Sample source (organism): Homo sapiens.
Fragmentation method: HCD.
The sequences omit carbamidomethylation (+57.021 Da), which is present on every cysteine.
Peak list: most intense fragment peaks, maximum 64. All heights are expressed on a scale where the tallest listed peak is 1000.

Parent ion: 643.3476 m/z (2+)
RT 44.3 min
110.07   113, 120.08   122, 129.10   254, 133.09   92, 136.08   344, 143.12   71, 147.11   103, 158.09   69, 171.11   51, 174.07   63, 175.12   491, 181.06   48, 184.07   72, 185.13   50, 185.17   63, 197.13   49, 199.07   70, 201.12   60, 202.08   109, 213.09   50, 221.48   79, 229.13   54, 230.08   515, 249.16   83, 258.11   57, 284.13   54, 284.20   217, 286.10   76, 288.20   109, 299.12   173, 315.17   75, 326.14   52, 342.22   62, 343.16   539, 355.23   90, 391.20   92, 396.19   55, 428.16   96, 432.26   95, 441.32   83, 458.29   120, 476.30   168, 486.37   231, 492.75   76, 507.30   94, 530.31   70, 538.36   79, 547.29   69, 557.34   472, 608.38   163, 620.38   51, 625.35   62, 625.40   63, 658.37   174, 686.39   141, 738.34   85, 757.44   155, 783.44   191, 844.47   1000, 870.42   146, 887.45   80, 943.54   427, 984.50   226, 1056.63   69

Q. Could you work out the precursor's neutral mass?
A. 1284.681 Da, calculated as (m/z − 1.00728) × 2.

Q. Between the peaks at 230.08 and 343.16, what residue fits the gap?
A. The observed gap, 113.08, agrees with the residue mass of leucine or isoleucine (L/I), 113.08.

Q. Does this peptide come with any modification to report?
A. No, nothing to report.

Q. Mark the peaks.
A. 158.09: y1-17, 175.12: y1, 202.08: a2, 230.08: b2, 288.20: y2, 315.17: a3, 326.14: b3-17, 343.16: b3, 530.31: y4, 658.37: y5, 757.44: y6, 844.47: y7, 943.54: y8, 1056.63: y9

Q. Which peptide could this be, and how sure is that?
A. NDLVSVQNQLR [confident, 99%]